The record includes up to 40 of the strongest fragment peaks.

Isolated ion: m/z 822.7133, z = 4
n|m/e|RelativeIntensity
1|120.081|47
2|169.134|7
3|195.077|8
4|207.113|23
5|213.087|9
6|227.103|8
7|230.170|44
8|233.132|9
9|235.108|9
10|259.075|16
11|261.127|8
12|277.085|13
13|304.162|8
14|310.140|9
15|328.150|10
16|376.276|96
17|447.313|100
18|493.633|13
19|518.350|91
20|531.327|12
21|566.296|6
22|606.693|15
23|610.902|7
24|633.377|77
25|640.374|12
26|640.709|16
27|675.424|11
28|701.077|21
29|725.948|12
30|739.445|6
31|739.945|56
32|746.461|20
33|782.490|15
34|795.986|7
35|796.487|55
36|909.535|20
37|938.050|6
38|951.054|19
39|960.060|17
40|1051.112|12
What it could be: {"[TMT6plex]-FK[TMT6plex]K[TMT6plex]EEEIPETISFEM[Oxidation]LDAAK[TMT6plex]": 0.99}
Mods: a TMT 6/10/11-plex tag on the N-terminus, a TMT 6/10/11-plex tag on K2, a TMT 6/10/11-plex tag on K3, oxidation on M15 and a TMT 6/10/11-plex tag on K20
Calculated monoisotopic mass: 3286.8182 Da
Mass error: +1.8 ppm
Matched intensity: 89%
Bond coverage: 11 of 19
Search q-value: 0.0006
Taxon: Mus musculus
Measured neutral mass: 3286.824 Da
Peak assignments: 376.276 [y1 +K[TMT6plex]], 447.313 [y2 +A], 518.350 [y3 +A], 633.377 [y4 +D], 746.461 [y5 +L], 610.902 [b4²⁺], 675.424 [b5²⁺ +E], 739.945 [b6²⁺ +E], 493.633 [b6³⁺], 796.487 [b7²⁺ +I], 531.327 [b7³⁺], 909.535 [b9²⁺ +PE], 606.693 [b9³⁺], 960.060 [b10²⁺ +T], 640.374 [b10³⁺], 951.054 [b10-H2O²⁺], 1051.112 [b12-H2O²⁺], 207.113 [int. SF-CO], 227.103 [int. PE], 233.132 [int. M[Oxidation]L-CO], 235.108 [int. SF], 259.075 [int. EM[Oxidation]-H2O], 261.127 [int. M[Oxidation]L], 277.085 [int. EM[Oxidation]], 310.140 [int. PET-H2O], 328.150 [int. PET], 120.081 [immonium F], 230.170 [whole tag], 640.709 [b10³⁺ isotope]

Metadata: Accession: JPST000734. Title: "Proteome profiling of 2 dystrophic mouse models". Sample: Mus musculus. The sample: strain: C57BL/6 background; material: tibialis anterior muscle; health: mixed: healthy and Duchenne muscular dystrophy models; time: 16 weeks of age; multiplexed genotypes: wild type, mdx, mdx52 (3 mice each); fraction: IEF fraction 46. The peptides come from proteins digested with trypsin. Instrument: Q Exactive; fragmentation: HCD.